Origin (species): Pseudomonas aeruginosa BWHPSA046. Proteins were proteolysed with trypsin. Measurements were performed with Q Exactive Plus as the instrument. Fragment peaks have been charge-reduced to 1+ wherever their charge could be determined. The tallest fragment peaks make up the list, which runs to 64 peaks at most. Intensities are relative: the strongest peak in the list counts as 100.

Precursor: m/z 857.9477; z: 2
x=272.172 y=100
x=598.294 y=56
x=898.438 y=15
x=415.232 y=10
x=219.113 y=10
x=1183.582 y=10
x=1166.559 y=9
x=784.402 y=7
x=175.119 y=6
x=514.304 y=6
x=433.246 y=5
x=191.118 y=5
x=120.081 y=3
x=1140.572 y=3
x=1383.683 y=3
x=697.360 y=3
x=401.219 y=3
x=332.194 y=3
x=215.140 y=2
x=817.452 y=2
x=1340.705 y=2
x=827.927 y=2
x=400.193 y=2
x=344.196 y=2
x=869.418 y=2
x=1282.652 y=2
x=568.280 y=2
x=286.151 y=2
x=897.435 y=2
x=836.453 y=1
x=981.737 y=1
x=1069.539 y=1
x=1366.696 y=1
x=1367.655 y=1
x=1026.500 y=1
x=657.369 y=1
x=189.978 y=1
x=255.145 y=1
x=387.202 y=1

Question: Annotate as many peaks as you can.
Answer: 175.119 (y_1); 272.172 (y_2); 387.202 (y_3); 598.294 (y_5); 697.360 (y_6); 784.402 (y_7); 898.438 (y_8); 1069.539 (y_9); 1183.582 (y_10); 1282.652 (y_11); 219.113 (b_2); 332.194 (b_3); 433.246 (b_4); 817.452 (b_7); 255.145 (y_2-17); 1166.559 (y_10-17); 415.232 (b_4-18); 514.304 (b_5-18); 191.118 (a_2); 215.140 (int. IT); 286.151 (int. NK[+43.0058]); 400.193 (int. NK[+43.0058]N); 120.081 (Imm-F)

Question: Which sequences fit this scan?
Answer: AFITVNK[+43.0058]NSVPNDPR (90%)

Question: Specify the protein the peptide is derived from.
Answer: Serine hydroxymethyltransferase 3 (glyA3, Q9HVI7), residues 339 to 353.

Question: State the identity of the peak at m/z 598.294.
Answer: Identity of m/z 598.294: y_5 - the last 5 residues (PNDPR), charge 1+.

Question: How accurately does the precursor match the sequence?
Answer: With a calculated m/z of 857.9472, the error comes to +0.6 ppm.